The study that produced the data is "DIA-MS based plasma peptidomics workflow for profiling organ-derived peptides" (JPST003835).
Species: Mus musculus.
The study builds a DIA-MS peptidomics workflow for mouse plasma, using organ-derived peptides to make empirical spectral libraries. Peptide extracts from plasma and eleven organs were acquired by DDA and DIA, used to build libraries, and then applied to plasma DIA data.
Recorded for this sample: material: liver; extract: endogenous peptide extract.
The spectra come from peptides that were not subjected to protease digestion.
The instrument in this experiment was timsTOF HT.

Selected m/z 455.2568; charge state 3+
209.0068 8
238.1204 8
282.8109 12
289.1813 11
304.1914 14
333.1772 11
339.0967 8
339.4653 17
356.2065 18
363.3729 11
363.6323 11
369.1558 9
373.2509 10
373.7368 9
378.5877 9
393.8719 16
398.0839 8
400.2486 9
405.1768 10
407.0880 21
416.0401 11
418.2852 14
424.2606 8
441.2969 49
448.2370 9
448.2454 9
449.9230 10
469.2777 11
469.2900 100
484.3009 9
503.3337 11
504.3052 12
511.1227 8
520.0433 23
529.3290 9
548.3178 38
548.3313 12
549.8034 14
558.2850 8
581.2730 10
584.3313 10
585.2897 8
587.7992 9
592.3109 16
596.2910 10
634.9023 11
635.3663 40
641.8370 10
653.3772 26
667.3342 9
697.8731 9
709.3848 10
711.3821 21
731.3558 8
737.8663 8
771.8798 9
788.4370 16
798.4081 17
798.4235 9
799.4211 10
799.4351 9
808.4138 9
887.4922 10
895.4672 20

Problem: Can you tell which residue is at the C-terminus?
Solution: Lysine, K.

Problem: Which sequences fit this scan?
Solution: {"ARGAIPSYMKAAK": "high"}

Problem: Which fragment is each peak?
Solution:
289.1813 → y3
356.2065 → b4
400.2486 → y4-NH3
448.2370 → y8++
469.2900 → b5
548.3178 → y5
548.3313 → b6-H2O
635.3663 → b7-H2O
653.3772 → b7
711.3821 → y6
798.4235 → y7
799.4211 → b8-NH3
895.4672 → y8

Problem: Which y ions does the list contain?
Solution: y3, y5, y6, y7 and y8.

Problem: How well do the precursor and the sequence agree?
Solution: The computed m/z is 455.2553; the error is therefore +3.2 ppm.

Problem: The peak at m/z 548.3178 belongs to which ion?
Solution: Ion y5 is the peak at m/z 548.3178: the last 5 residues (MKAAK), charge 1+.

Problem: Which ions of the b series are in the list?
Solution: b4, b5 and b7.